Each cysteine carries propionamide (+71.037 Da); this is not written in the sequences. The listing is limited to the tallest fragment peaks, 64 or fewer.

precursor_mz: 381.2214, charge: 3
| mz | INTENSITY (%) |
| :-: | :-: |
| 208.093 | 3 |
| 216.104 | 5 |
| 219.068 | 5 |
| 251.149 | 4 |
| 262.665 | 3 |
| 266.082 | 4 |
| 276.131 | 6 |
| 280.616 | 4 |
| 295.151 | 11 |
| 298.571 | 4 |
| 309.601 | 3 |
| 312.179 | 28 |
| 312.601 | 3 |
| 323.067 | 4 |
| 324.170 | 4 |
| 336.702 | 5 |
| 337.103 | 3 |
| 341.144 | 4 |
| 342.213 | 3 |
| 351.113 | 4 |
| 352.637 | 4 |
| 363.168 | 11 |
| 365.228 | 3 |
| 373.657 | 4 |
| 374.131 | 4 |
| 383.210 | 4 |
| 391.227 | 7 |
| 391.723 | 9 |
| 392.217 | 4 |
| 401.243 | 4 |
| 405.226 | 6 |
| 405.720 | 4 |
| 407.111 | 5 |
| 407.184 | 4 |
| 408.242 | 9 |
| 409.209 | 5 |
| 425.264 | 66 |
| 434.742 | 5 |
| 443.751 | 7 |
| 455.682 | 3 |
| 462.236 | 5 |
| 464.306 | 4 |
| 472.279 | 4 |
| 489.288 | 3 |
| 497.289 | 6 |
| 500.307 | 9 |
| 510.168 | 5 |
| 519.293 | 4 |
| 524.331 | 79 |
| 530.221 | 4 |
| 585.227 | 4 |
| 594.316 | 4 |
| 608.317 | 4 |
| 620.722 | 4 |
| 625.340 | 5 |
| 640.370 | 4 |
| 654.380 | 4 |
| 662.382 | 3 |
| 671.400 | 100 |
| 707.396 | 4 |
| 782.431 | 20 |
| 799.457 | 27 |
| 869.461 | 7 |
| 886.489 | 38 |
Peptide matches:
1. AALSQFVIHR	very strong
Molecular formula: C52H84N16O13 | Calculated mass: 1140.6404 Da | Precursor error: +1.7 ppm | Explained intensity: 70% | Bonds covered: 6 of 9 | Protein: Probable phospholipid-transporting ATPase IIA (ATP9A, O75110) | Residues whose order the peaks leave open: A1-L3, H9-R10
Peak annotations:
  251.149 internal IH
  262.665 y4^2
  295.151 y2-NH3
  312.179 y2
  363.168 internal SQF
  391.723 y6-NH3^2
  408.242 y3-NH3
  425.264 y3
  434.742 y7-H2O^2
  443.751 y7^2
  462.236 internal SQFV
  497.289 internal FVIH
  524.331 y4
  654.380 y5-NH3
  671.400 y5
  782.431 y6-NH3
  799.457 y6
  869.461 y7-NH3
  886.489 y7

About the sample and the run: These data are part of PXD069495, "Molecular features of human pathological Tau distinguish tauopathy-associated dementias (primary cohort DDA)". The sample material stems from Homo sapiens. Conditions of this sample: material: cerebral cortex; clinical group: chronic traumatic encephalopathy; extract: sarkosyl-insoluble fraction. The digesting enzyme was trypsin. Instrument for these spectra: timsTOF Pro.